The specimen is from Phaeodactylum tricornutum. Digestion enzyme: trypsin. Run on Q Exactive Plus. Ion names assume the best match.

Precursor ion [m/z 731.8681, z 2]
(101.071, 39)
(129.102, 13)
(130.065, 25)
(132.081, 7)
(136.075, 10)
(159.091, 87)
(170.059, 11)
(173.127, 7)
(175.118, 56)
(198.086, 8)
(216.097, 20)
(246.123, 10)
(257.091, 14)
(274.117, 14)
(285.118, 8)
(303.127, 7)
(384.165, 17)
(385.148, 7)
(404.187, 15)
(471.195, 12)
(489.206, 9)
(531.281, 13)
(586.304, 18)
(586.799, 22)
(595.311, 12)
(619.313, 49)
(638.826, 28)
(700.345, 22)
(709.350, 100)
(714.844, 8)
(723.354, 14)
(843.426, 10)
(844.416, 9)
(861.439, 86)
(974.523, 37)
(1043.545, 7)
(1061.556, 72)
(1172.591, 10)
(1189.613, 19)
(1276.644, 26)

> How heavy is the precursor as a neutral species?
The expression (m/z − 1.00728) × 2 evaluates to 1461.722 Da.

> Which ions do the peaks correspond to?
175.118,y1
404.187,y3
619.313,y5
861.439,y7
974.523,y8
1061.556,y9
531.281,y9++
1189.613,y10
595.311,y10++
1276.644,y11
638.826,y11++
274.117,b2
489.206,b4
844.416,b7
843.426,y7-H2O
1043.545,y9-H2O
1172.591,y10-NH3
586.304,y10-H2O++
586.799,y10-NH3++
384.165,b3-H2O
385.148,b3-NH3
471.195,b4-H2O
246.123,a2
723.354,precursor-NH3++
198.086,int SQ-H2O
216.097,int SQ
285.118,int SQS-H2O
303.127,int SQS
101.071,Imm-Q
159.091,Imm-W

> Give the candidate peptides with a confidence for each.
WSQSIELSKNDR [99%]